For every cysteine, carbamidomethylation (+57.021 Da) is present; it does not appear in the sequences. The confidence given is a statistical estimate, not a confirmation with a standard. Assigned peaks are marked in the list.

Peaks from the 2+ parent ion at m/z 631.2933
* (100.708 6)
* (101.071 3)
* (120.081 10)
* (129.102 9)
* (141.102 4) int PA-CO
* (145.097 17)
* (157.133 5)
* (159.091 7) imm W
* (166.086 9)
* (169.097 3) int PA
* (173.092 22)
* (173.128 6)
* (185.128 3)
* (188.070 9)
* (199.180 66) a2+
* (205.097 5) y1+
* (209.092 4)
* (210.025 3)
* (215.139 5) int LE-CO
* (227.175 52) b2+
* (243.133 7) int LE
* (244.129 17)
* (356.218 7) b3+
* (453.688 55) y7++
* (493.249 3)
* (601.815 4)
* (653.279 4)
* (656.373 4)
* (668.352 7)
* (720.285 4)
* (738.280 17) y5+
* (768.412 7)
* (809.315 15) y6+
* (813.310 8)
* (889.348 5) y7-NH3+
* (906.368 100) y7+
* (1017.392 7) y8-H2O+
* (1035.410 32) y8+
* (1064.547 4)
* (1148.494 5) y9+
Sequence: ILEPAGRCCW (0.99)
Mods: only the fixed ones
Molecular formula: C54H84N16O15S2
Calculated monoisotopic mass: 1260.5743 Da
Share of listed intensity explained: 70%

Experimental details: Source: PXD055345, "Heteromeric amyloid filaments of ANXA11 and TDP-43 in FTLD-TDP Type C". The biological material was derived from Homo sapiens. Peptides were produced with chymotrypsin as the protease. Tandem mass spectra were obtained on Q Exactive Plus by means of HCD fragmentation.